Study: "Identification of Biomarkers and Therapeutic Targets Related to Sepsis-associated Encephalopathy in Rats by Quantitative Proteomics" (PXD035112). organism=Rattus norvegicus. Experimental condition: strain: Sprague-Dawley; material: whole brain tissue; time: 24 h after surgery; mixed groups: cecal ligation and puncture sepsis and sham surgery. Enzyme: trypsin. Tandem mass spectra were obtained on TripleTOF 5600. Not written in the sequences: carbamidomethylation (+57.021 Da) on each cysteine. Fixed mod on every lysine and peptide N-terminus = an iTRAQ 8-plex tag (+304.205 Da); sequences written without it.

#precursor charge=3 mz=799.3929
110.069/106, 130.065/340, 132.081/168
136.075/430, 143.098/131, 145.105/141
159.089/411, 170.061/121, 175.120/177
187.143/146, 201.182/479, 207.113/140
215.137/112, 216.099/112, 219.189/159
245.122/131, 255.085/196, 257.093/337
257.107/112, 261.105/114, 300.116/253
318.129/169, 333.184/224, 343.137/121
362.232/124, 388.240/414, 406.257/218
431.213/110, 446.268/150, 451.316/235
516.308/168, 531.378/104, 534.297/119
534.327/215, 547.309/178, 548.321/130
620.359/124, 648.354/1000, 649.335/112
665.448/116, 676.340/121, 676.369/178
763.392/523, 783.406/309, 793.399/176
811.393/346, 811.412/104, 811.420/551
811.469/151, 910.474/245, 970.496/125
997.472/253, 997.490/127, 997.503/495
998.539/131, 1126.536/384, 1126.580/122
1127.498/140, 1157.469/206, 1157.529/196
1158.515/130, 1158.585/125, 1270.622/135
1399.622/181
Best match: TQNYWEICSFSETLASR (confidence 0.99)
Chemical formula: C98[13C]7H158N27[15N]O34S; Calculated monoisotopic mass: 2395.1421 Da; Error: +6.2 ppm; Bond coverage: 15 of 16; Protein's organism: Rattus norvegicus; Neutral mass: 2395.157 Da; Order taken from the database: A15-S16
Peaks accounted for:
m/z 136.08: Y immonium
m/z 159.09: W immonium
m/z 175.12: y_1+
m/z 187.14: int TL-CO
m/z 215.14: int TL
m/z 245.12: y_2-NH3+
m/z 300.12: int SET-H2O
m/z 318.13: int SET
m/z 333.18: y_3+
m/z 406.26: b_1+
m/z 431.21: int SETL
m/z 446.27: y_4+
m/z 516.31: b_2-H2O+
m/z 534.33: b_2+
m/z 547.31: y_5+
m/z 620.36: a_3+
m/z 648.35: b_3+
m/z 676.37: y_6+
m/z 763.39: y_7+
m/z 793.40: precursor-H2O+++
m/z 811.42: b_4+
m/z 910.47: y_8+
m/z 997.49: y_9+
m/z 997.50: b_5+
m/z 1126.54: b_6+
m/z 1157.53: y_10+
m/z 1270.62: y_11+